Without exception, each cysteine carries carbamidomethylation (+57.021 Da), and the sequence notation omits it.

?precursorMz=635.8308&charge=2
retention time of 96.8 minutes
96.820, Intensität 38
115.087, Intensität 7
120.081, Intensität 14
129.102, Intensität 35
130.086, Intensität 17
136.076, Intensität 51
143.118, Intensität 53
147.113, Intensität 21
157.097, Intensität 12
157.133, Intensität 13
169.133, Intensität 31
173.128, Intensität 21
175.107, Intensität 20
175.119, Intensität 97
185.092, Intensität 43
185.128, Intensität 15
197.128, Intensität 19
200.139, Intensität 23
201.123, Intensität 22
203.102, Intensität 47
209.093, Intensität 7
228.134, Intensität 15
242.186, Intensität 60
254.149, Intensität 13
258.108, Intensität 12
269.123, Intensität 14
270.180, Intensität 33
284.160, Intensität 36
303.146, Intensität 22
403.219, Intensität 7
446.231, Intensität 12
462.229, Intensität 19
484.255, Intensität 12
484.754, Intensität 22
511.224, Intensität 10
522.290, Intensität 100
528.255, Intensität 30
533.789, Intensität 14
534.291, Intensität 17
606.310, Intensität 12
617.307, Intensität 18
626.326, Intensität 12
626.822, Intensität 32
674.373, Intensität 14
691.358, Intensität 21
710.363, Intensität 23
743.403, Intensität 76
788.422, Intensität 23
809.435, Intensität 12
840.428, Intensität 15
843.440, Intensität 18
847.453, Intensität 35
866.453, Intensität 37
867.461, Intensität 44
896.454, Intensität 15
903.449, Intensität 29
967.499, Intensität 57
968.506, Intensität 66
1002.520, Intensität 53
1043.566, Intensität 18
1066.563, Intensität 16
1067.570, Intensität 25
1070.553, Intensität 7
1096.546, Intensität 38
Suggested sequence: (-17.03)-QPYRPSIAAER
ID confidence: 0.99
Next best: -
Modifications: cyclisation to pyroglutamate on the N-terminus | Calculated mass: 1269.6466 Da | Precursor error: +0.4 ppm | Explained intensity: 28% | Bond coverage: 6 of 10 | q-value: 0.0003 | Order taken from the database: Q1-P2, Y3-R4, P5-I7
Explained peaks: 136.076 [imm Y] | 175.119 [y1] | 209.093 [b2] | 446.231 [y4] | 484.255 [b9^2] | 511.224 [b4-NH3] | 528.255 [b4] | 626.822 [p-H2O^2] | 743.403 [y7] | 896.454 [b8] | 967.499 [b9] | 968.506 [b9 13C] | 1096.546 [b10]

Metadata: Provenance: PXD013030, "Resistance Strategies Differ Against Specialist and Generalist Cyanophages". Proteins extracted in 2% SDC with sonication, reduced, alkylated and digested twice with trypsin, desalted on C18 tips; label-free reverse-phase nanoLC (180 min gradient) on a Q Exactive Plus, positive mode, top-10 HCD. Conditions of this sample: organism: Synechococcus; treatment: cyanophage infection. Protein digestion was performed with trypsin. Fragmentation was carried out by HCD.